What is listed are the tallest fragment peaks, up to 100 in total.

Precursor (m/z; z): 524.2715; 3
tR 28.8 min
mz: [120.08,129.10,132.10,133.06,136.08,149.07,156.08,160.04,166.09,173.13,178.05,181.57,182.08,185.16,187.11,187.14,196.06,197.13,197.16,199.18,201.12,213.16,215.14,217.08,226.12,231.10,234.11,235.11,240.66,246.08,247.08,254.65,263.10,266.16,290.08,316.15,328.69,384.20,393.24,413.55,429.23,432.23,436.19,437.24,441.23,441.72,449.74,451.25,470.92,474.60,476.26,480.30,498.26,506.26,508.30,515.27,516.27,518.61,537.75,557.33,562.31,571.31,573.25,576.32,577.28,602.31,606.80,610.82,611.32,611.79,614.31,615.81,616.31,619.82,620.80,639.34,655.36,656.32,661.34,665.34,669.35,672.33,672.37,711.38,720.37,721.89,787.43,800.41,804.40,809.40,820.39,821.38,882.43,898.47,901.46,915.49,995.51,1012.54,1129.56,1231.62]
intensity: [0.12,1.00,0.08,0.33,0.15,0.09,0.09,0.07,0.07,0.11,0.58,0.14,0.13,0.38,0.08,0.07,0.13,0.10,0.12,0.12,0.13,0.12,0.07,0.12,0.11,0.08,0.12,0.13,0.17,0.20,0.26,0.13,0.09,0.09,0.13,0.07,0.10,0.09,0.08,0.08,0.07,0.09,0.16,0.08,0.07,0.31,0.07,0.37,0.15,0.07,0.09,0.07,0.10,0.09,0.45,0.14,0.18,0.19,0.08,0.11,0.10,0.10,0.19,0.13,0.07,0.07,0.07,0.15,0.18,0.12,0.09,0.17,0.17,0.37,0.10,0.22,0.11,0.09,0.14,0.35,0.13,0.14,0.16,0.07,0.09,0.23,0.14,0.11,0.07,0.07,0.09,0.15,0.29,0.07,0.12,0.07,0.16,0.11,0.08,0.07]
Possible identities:
#1 IRTHMQDLKDVTN	almost certain
Modified residues: none
Molecular formula: C65H111N21O22S
Calculated monoisotopic mass: 1569.7933 Da
Matched intensity: 24%
Cleavages seen: 9 of 12
Source protein: Septin-7 (SEPTIN7, Q16181)
Position in protein: 290-302
Precursor neutral mass: 1569.793 Da
Annotation: [(133.06, "y1"), (234.11, "y2"), (804.40, "y7"), (508.30, "b4"), (254.65, "b4²⁺"), (639.34, "b5"), (384.20, "b6²⁺"), (882.43, "b7"), (441.72, "b7²⁺"), (995.51, "b8"), (498.26, "b8²⁺"), (562.31, "b9²⁺"), (619.82, "b10²⁺"), (669.35, "b11²⁺"), (217.08, "y2-NH3"), (316.15, "y3-NH3"), (610.82, "b10-H2O²⁺"), (480.30, "a4"), (611.32, "b10-H2O²⁺ 13C")]

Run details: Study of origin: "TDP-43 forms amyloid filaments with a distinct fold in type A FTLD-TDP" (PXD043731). The material is from Homo sapiens. Sarkosyl-insoluble, pronase-treated TDP-43 filaments dissolved in HFIP, reduced, alkylated, chymotrypsin-digested, STAGE-tip fractionated; nanoLC C18 (HSS T3) on Orbitrap Eclipse, DDA HCD MS2. Enzyme: chymotrypsin. MS instrument: Orbitrap Eclipse | fragmentation: HCD.